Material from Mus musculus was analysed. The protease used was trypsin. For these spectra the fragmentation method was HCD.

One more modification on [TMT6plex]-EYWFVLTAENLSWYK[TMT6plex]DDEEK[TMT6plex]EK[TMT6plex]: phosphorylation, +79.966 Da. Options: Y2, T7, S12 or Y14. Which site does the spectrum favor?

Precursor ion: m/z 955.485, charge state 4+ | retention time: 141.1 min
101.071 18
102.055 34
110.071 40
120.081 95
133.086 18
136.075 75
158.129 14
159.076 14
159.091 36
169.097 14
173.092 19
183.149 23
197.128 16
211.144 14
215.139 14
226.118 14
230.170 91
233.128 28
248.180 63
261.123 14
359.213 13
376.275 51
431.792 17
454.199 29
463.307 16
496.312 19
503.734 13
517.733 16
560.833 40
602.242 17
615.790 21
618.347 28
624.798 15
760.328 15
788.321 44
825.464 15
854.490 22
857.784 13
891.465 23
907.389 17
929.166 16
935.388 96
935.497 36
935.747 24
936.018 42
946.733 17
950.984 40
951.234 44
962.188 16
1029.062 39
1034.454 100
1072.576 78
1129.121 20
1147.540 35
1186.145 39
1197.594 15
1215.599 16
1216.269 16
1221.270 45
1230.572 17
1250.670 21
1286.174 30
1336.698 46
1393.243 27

The residue carrying it is Y2: [TMT6plex]-EY[Phospho]WFVLTAENLSWYK[TMT6plex]DDEEK[TMT6plex]EK[TMT6plex]. Fits Y2, not T7: b4 at 935.388, b5 at 1034.454 and y16²⁺ at 1336.698. The observation of b4 at 935.388, b5 at 1034.454 and y11²⁺ at 1072.576 is consistent with Y2 and inconsistent with S12. The ions b4 at 935.388, b5 at 1034.454 and y11²⁺ at 1072.576 fit Y2 and not Y14.

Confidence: 99%
Peak annotations: imm(E) at 102.055, imm(F) at 120.081, imm(Y) at 136.075, imm(W) at 159.091, internal TA at 173.092, internal LT-H2O at 197.128, internal LT at 215.139, tag ion at 230.170, b1 at 359.213, y1 at 376.275, y3²⁺ at 431.792, y4²⁺ at 496.312, y5²⁺ at 560.833, b2 at 602.242, y6²⁺ at 618.347, a3 at 760.328, b3 at 788.321, y8²⁺ at 854.490, y15³⁺ at 857.784, y16³⁺ at 891.465, a4 at 907.389, y17³⁺ at 929.166, b4 at 935.388, y9²⁺ at 936.018, prec-H2O⁴⁺ at 950.984, prec-NH3⁴⁺ at 951.234, y18³⁺ at 962.188, y10²⁺ at 1029.062, b5 at 1034.454, y11²⁺ at 1072.576, y12²⁺ at 1129.121, b6 at 1147.540, y13²⁺ at 1186.145, b7-H2O at 1230.572, y14²⁺ at 1250.670, y15²⁺ at 1286.174, y16²⁺ at 1336.698, y17²⁺ at 1393.243